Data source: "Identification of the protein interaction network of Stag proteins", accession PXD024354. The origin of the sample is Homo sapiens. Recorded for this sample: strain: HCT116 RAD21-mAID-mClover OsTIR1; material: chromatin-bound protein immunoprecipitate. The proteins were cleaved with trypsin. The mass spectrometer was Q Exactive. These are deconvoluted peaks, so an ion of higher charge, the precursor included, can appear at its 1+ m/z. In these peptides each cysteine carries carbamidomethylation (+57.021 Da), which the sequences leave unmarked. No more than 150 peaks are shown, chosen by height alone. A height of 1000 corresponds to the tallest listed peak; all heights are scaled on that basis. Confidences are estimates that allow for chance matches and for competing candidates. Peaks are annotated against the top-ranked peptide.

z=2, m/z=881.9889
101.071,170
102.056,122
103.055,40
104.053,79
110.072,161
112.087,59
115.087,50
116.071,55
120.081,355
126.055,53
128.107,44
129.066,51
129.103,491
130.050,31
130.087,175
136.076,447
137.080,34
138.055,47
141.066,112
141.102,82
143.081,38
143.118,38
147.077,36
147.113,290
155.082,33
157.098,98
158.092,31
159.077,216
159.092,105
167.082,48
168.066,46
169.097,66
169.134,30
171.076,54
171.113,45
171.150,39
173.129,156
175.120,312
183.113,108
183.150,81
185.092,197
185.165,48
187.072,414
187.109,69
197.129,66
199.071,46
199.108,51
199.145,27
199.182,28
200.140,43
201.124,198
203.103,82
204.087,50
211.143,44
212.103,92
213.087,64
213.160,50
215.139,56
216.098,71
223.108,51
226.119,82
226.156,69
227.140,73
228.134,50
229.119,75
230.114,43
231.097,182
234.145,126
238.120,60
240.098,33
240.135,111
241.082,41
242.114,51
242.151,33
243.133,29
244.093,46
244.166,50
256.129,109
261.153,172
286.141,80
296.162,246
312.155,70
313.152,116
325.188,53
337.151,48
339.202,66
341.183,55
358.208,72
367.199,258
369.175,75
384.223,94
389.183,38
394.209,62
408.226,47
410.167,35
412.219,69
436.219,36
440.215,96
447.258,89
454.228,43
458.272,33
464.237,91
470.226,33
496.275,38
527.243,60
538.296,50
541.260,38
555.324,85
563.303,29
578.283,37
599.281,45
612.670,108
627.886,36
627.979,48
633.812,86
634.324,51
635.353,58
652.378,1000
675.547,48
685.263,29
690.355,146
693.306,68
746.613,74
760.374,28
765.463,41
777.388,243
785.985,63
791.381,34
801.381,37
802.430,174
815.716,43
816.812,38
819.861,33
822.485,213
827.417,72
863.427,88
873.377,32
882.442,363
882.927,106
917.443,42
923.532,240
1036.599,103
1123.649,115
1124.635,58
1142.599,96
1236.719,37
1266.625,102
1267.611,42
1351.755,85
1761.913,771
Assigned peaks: 175.120 y1 +R | 458.272 y4 +PVS | 555.324 y5 +P | 652.378 y6 +P | 765.463 y7 +L | 822.485 y8 +G | 923.532 y9 +T | 1123.649 y11 +SL | 1351.755 y13 +DL | 185.092 b2 +SP | 256.129 b3 +A | 313.152 b4 +G | 412.219 b5 +V | 527.243 b6 +D | 158.092 y1-NH3 | 538.296 y5-NH3 | 635.353 y6-NH3 | 167.082 b2-H2O | 238.120 b3-H2O | 394.209 b5-H2O | 157.098 a2 | 228.134 a3 | 384.223 a5 | 226.119 internal-PAG | 325.188 internal-PAGV | 440.215 internal-PAGVD | 112.087 imm(R-NH3)
Match: SPAGVDLSLTGLPPPVSR
Probability correct: 99%
Not ruled out: none
Formula: C78H131N21O25 | Mass error: +0.4 ppm | Intensity explained: 23% | Backbone bonds with an ion: 13 of 17 | Observed mass: 1761.963 Da